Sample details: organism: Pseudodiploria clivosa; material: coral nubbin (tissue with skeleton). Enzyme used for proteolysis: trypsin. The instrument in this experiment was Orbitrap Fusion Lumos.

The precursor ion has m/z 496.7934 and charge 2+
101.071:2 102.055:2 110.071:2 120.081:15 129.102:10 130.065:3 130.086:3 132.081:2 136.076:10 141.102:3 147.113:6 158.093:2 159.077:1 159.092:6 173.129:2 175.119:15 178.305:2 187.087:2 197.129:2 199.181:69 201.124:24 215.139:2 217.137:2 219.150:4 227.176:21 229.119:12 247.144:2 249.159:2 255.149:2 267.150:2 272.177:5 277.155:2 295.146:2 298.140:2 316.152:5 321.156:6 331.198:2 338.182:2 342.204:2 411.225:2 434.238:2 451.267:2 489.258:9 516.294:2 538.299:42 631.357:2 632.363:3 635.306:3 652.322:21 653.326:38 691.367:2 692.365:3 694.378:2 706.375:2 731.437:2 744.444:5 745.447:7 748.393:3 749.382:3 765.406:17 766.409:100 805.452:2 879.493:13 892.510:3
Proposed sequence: LIIN[+0.9840]SLYR - 99%
Molecular formula: C46H77N11O13
Monoisotopic mass: 991.5702 Da
Bond coverage: 7 of 7
Residues the ladder does not order: none
Annotation: 136.076 = immonium Y, 158.093 = y1-NH3, 173.129 = internal SL-CO, 175.119 = y1, 199.181 = a2, 201.124 = internal SL, 227.176 = b2, 229.119 = internal IN[+0.9840], 249.159 = internal LY-CO, 277.155 = internal LY, 298.140 = internal IN[+0.9840]S-H2O, 316.152 = internal IN[+0.9840]S, 321.156 = y2-NH3, 338.182 = y2, 342.204 = internal IIN[+0.9840], 434.238 = y3-NH3, 451.267 = y3, 538.299 = y4, 653.326 = y5, 748.393 = y6-H2O, 749.382 = y6-NH3, 766.409 = y6, 879.493 = y7